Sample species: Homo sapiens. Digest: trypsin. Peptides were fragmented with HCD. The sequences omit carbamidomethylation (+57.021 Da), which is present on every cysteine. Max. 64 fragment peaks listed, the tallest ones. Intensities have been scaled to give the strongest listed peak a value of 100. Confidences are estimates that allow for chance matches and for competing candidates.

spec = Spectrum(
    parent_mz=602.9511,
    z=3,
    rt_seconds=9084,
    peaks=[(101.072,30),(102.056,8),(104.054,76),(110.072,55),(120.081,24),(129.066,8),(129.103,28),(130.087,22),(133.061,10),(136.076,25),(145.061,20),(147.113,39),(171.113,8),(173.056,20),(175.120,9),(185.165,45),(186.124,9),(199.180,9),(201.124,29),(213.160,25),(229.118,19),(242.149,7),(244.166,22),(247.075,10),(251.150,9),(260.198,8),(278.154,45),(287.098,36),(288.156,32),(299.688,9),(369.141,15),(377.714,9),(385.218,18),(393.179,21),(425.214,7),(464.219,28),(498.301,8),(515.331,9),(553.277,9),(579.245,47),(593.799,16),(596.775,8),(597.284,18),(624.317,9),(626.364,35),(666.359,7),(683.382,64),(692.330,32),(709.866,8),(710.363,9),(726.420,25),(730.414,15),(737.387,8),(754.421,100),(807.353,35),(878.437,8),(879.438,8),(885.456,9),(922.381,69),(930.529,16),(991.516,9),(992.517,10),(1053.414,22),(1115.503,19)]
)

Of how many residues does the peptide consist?
16 residues.

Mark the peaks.
101.072 Imm-Q, 104.054 Imm-M, 129.066 int GA, 129.103 y1-H2O, 130.087 y1-NH3, 147.113 y1, 201.124 int DL-CO, 229.118 int DL, 242.149 int LQ, 247.075 int MD, 278.154 y2, 377.714 b7++, 385.218 b3, 393.179 y3, 464.219 y4, 498.301 b4, 579.245 y5, 597.284 precursor-NH3+++, 626.364 b5, 666.359 b6-NH3, 683.382 b6, 692.330 y6, 726.420 a7, 737.387 b7-NH3, 754.421 b7, 807.353 y7, 885.456 b8, 922.381 y8, 1053.414 y9, 1115.503 b10

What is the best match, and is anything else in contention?
LRDLQGAMDDLDADMK
Est. probability: 99%

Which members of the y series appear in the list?
y1, y2, y3, y4, y5, y6, y7, y8 and y9.